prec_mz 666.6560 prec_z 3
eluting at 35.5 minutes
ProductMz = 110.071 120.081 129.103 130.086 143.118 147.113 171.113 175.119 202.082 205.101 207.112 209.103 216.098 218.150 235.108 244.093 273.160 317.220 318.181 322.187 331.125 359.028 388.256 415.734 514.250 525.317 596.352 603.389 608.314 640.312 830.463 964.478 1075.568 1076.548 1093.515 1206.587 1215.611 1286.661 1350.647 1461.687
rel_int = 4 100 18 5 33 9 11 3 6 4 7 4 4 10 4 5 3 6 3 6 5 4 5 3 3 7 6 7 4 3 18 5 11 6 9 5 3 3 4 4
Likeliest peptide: GLFSNEAGM[Oxidation]GSTPHAHAVAK
Match probability: 99%
Close rivals: n/a
Precursor mass error: +1.8 ppm
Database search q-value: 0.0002
Measured neutral mass: 1996.946 Da
Annotated peaks:
mz,ion
110.07,imm H
120.08,imm F
129.10,y1-H2O
130.09,y1-NH3
143.12,a2
147.11,y1
171.11,b2
202.08,int(SN)
207.11,int(FS-CO)
209.10,int(HA)
216.10,int(NE-CO)
218.15,y2
235.11,int(FS)
244.09,int(NE)
317.22,y3
318.18,b3
331.13,int(SNE)
388.26,y4
415.73,y8++
514.25,int(PHAHA)
525.32,y5
596.35,y6
608.31,y13-CH4SO++
640.31,y13++
830.46,y8
1075.57,y11
1286.66,y14-CH4SO
1350.65,y14
1461.69,y15-H2O

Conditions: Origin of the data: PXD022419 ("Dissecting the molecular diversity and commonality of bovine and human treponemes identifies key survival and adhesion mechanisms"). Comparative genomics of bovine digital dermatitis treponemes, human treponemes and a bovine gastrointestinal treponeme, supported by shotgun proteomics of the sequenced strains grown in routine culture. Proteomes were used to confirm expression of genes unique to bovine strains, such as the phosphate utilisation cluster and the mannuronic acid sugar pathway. Recorded for this sample: organism: Treponema pedis; material: cell pellet. Proteins were cut into peptides with trypsin. Analysis was carried out on Q Exactive.